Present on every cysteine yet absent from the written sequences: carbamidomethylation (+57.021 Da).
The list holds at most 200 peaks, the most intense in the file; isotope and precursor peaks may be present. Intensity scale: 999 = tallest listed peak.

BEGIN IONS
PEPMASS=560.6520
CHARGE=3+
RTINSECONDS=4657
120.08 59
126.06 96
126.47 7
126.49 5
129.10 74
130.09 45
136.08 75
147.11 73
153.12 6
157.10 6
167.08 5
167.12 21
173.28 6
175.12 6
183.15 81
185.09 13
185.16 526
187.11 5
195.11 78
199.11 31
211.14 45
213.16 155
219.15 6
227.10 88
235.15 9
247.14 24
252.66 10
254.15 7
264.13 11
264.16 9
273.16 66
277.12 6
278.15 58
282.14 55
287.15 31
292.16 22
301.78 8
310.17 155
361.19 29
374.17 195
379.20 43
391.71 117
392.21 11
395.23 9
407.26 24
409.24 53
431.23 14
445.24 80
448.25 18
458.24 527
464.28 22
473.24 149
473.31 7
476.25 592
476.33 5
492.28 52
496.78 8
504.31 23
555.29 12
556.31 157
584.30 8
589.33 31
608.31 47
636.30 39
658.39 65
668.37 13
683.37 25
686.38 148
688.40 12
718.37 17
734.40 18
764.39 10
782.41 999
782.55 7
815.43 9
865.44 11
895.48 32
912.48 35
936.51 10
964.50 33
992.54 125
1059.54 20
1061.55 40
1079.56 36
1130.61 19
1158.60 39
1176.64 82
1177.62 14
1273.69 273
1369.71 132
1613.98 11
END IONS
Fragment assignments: 147.11 y1 +K, 310.17 y2 +Y, 409.24 y3 +V, 556.31 y4 +F, 782.41 y6 +PE, 391.71 y6^2, 895.48 y7 +L, 448.25 y7^2, 992.54 y8 +P, 496.78 y8^2, 1079.56 y9 +S, 1176.64 y10 +P, 1273.69 y11 +P, 734.40 y13^2 +PP, 213.16 b2 +VI, 407.26 b4 +PP, 504.31 b5 +P, 688.40 b7 +PS, 129.10 y1-18, 130.09 y1-17, 292.16 y2-18, 764.39 y6-18, 1061.55 y9-18, 1158.60 y10-18, 185.16 a2, 157.10 internal PS-28, 167.08 internal PS-18, 167.12 internal PP-28, 183.15 internal IP-28, 185.09 internal PS, 195.11 internal PP, 199.11 internal PE-28, 211.14 internal IP, 219.15 internal FV-28, 227.10 internal PE, 247.14 internal FV, 264.13 internal PPS-18, 277.12 internal EF, 282.14 internal PPS, 374.17 internal PEF, 379.20 internal PPPS, 395.23 internal PSPL, 473.24 internal PEFV, 476.25 internal PPPPS, 492.28 internal PPSPL, 589.33 internal PPPSPL, 636.30 internal PEFVY, 120.08 immonium F, 136.08 immonium Y, 392.21 y6^2 iso1
Candidate: VIPPPPSPLPEFVYK
Confidence in the match: confident
Precursor mass error: +0.4 ppm | Matched intensity: 75% | Cleavages seen: 11 of 14 | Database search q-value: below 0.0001 | From protein: DUF952 domain protein (SMACR_06556, A0A8S9A011) | Residues: 2-16 | Organism: Sordaria macrospora | Neutral mass: 1678.934 Da | Residues the ladder does not order: V1-I2, P10-E11

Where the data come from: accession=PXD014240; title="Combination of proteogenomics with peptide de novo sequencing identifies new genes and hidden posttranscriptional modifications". Sample origin: Sordaria macrospora. Sample details: strain: R19027 (wild type); genotype: wild type; genome: PRJNA391581; material: mycelium; time: 7 days; medium: BMM liquid medium; method: trypsin digestion, pH 8. The protein sample was treated with trypsin for digestion.